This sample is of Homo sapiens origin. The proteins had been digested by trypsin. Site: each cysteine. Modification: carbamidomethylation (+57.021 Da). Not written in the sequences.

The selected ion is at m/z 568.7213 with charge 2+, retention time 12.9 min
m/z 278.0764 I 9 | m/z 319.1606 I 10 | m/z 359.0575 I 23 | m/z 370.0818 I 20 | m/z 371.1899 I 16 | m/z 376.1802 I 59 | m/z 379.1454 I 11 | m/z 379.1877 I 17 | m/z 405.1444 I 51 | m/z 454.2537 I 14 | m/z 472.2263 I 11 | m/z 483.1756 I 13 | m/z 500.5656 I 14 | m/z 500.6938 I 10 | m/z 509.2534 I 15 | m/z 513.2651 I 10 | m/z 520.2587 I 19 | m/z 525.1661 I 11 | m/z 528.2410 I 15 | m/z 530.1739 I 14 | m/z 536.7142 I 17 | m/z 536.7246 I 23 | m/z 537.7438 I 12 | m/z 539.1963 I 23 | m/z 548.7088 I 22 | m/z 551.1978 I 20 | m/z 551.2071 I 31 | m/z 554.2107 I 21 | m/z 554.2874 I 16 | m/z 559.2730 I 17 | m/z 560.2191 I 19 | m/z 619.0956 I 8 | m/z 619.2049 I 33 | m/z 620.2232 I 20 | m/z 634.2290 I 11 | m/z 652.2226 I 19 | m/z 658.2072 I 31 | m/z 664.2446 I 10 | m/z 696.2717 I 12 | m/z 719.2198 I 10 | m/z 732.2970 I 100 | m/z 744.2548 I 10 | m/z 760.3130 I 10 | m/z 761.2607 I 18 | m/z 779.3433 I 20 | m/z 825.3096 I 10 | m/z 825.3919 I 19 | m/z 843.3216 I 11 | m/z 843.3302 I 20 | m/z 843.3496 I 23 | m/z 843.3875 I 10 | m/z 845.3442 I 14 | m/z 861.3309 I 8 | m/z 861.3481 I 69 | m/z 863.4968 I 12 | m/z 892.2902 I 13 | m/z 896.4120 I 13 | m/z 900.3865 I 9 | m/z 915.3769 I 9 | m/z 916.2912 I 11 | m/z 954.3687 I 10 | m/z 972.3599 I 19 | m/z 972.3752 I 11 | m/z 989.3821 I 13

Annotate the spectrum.
732.2970 -> y6+; 376.1802 -> y4+; 405.1444 -> b3+; 619.2049 -> y5+; 843.3302 -> y7-H2O+; 761.2607 -> b5+; 371.1899 -> internal QEL; 989.3821 -> y8+; 972.3752 -> y8-NH3+; 916.2912 -> b7-NH3+; 319.1606 -> y3+; 861.3309 -> y7+

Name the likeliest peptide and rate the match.
1. M(+15.99)QELY(+79.97)GDGK: 99%

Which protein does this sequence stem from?
17S U2 SnRNP complex component HTATSF1 (HTATSF1, O43719), residues 18 to 26.

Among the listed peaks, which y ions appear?
y3, y4, y5, y6, y7 and y8.